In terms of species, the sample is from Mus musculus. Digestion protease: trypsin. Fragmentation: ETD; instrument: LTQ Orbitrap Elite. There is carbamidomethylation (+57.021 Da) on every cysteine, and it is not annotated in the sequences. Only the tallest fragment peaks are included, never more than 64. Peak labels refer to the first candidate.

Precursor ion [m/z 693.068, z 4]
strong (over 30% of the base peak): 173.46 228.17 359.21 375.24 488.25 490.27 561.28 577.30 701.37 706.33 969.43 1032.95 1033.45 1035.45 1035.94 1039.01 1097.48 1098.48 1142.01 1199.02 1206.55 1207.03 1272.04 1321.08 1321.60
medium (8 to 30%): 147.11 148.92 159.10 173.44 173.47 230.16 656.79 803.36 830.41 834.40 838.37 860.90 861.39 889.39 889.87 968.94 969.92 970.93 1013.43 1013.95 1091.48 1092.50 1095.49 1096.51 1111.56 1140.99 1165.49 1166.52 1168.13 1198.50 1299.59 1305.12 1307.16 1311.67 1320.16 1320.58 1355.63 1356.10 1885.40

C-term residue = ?
Lysine (K).

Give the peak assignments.
147.11 y1 +K, 561.28 y5, 230.16 z2 +VK, 359.21 z3 +E, 488.25 z4 +E, 701.37 z6 +RG, 830.41 z7 +E, 656.79 z11 2+, 838.37 z14 2+ +HPE, 968.94 z16 2+ +NF, 1032.95 z17 2+ +Q, 1097.48 z18 2+ +E, 1140.99 z19 2+ +S, 1198.50 z20 2+ +D, 1272.04 z21 2+ +F, 228.17 c2 +IP, 375.24 c3 +F, 490.27 c4 +D, 577.30 c5 +S, 706.33 c6 +E, 834.40 c7 +Q, 803.36 c13 2+, 889.39 c15 2+ +DG, 970.93 c16 2+ +Y, 1035.45 c17 2+ +E, 1142.01 c19 2+ +RG, 1206.55 c20 2+ +E, 1320.58 c22 2+ +EV, 1166.52 z10+H, 1033.45 z17 2+ iso1, 1321.08 c22 2+ iso1

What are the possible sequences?
IPFDSEQNFHPEFDGYERGEEVK
Est. probability: 99%
Alternatives: none

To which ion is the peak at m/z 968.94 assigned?
m/z 968.94 is z16 2+: the last 16 residues (NFHPEFDGYERGEEVK), charge 2+.

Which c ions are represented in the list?
c2, c3, c4, c5, c6, c7, c13, c15, c16, c17, c19, c20 and c22.

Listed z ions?
z2, z3, z4, z6, z7, z11, z14, z16, z17, z18, z19, z20 and z21.

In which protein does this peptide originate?
Protein-glucosylgalactosylhydroxylysine glucosidase (Pgghg, Q8BP56), residues 475 to 497.